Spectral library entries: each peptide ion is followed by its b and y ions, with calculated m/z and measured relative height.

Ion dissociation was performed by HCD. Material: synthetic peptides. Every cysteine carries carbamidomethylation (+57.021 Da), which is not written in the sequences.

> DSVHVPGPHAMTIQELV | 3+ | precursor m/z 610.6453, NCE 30
mz=118.086 height=24 ion=y1
mz=231.170 height=26 ion=y2
mz=360.213 height=1 ion=y3
mz=439.194 height=26 ion=b4
mz=463.728 height=3 ion=b9^2+
mz=499.246 height=8 ion=b10^2+
mz=538.262 height=50 ion=b5
mz=564.766 height=13 ion=b11^2+
mz=601.356 height=3 ion=y5
mz=615.290 height=59 ion=b12^2+
mz=635.315 height=1 ion=b6
mz=671.832 height=33 ion=b13^2+
mz=692.336 height=3 ion=b7
mz=735.862 height=63 ion=b14^2+
mz=800.383 height=100 ion=b15^2+
mz=856.925 height=5 ion=b16^2+
mz=857.951 height=2 ion=y16^2+
mz=904.481 height=1 ion=y8
mz=926.448 height=2 ion=b9
mz=997.485 height=2 ion=b10
mz=1128.526 height=2 ion=b11
mz=1229.573 height=1 ion=b12

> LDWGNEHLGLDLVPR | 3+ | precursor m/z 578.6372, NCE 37
mz=175.119 height=9 ion=y1
mz=229.118 height=22 ion=b2
mz=272.172 height=42 ion=y2
mz=371.240 height=13 ion=y3
mz=484.324 height=59 ion=y4
mz=510.303 height=18 ion=y9^2+
mz=574.825 height=2 ion=y10^2+
mz=599.351 height=23 ion=y5
mz=631.846 height=5 ion=y11^2+
mz=660.357 height=24 ion=y12^2+
mz=712.435 height=11 ion=y6
mz=753.397 height=16 ion=y13^2+
mz=769.457 height=100 ion=y7
mz=810.910 height=8 ion=y14^2+
mz=852.363 height=4 ion=b7
mz=882.541 height=51 ion=y8
mz=1019.600 height=21 ion=y9
mz=1022.469 height=5 ion=b9
mz=1135.553 height=1 ion=b10
mz=1148.642 height=5 ion=y10
mz=1250.580 height=1 ion=b11
mz=1262.685 height=2 ion=y11
mz=1319.707 height=4 ion=y12

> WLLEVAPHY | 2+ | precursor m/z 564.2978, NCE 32
mz=182.081 height=2 ion=y1
mz=300.171 height=36 ion=b2
mz=319.140 height=30 ion=y2
mz=413.255 height=5 ion=b3
mz=416.193 height=100 ion=y3
mz=487.230 height=20 ion=y4
mz=542.297 height=2 ion=b4
mz=586.298 height=19 ion=y5
mz=715.341 height=22 ion=y6
mz=828.425 height=64 ion=y7
mz=941.509 height=16 ion=y8

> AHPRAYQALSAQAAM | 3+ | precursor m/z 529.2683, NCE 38
mz=150.058 height=95 ion=y1
mz=209.103 height=100 ion=b2
mz=221.095 height=31 ion=y2
mz=267.151 height=2 ion=b5^2+
mz=292.133 height=3 ion=y3
mz=412.712 height=29 ion=b7^2+
mz=448.230 height=86 ion=b8^2+
mz=462.257 height=4 ion=b4
mz=504.772 height=43 ion=b9^2+
mz=533.294 height=5 ion=b5
mz=548.288 height=51 ion=b10^2+
mz=583.807 height=8 ion=b11^2+
mz=647.836 height=9 ion=b12^2+
mz=683.355 height=4 ion=b13^2+
mz=696.358 height=5 ion=b6
mz=824.416 height=11 ion=b7
mz=895.453 height=28 ion=b8
mz=1008.537 height=19 ion=b9
mz=1095.569 height=4 ion=b10
mz=1166.607 height=14 ion=b11

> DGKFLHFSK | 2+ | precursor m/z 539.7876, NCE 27
mz=147.113 height=14 ion=y1
mz=173.056 height=2 ion=b2
mz=234.145 height=30 ion=y2
mz=301.151 height=12 ion=b3
mz=349.685 height=5 ion=b6^2+
mz=381.213 height=30 ion=y3
mz=423.219 height=5 ion=b7^2+
mz=448.219 height=19 ion=b4
mz=453.763 height=23 ion=y7^2+
mz=466.735 height=10 ion=b8^2+
mz=482.274 height=100 ion=y8^2+
mz=518.272 height=34 ion=y4
mz=561.303 height=14 ion=b5
mz=631.356 height=31 ion=y5
mz=698.362 height=22 ion=b6
mz=778.425 height=73 ion=y6
mz=845.430 height=21 ion=b7
mz=906.520 height=2 ion=y7
mz=932.462 height=13 ion=b8

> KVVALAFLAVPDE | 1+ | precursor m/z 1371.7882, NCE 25
mz=511.360 height=3 ion=b5
mz=582.397 height=5 ion=b6
mz=729.466 height=7 ion=b7
mz=842.550 height=14 ion=b8
mz=913.587 height=30 ion=b9
mz=1012.655 height=100 ion=b10

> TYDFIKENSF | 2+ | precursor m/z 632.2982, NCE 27
mz=166.086 height=25 ion=y1
mz=253.118 height=18 ion=y2
mz=265.118 height=54 ion=b2
mz=367.161 height=2 ion=y3
mz=380.145 height=59 ion=b3
mz=496.204 height=3 ion=y4
mz=506.243 height=1 ion=b8^2+
mz=527.214 height=14 ion=b4
mz=549.759 height=3 ion=b9^2+
mz=581.774 height=3 ion=y9^2+
mz=624.299 height=54 ion=y5
mz=640.298 height=6 ion=b5
mz=737.383 height=33 ion=y6
mz=884.451 height=32 ion=y7
mz=897.435 height=4 ion=b7
mz=999.478 height=100 ion=y8
mz=1011.478 height=8 ion=b8
mz=1098.510 height=7 ion=b9
mz=1162.542 height=4 ion=y9

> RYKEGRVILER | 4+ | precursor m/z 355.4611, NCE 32
mz=175.119 height=40 ion=y1
mz=209.126 height=1 ion=y3^2+
mz=264.149 height=3 ion=b6^3+
mz=289.158 height=8 ion=b4^2+
mz=297.172 height=2 ion=b7^3+
mz=304.162 height=31 ion=y2
mz=320.172 height=44 ion=b2
mz=393.253 height=2 ion=y6^2+
mz=395.720 height=19 ion=b6^2+
mz=417.246 height=45 ion=y3
mz=421.764 height=83 ion=y7^2+
mz=445.254 height=10 ion=b7^2+
mz=448.267 height=16 ion=b3
mz=486.285 height=100 ion=y8^2+
mz=501.796 height=8 ion=b8^2+
mz=530.330 height=18 ion=y4
mz=550.333 height=6 ion=y9^2+
mz=629.398 height=12 ion=y5
mz=631.864 height=2 ion=y10^2+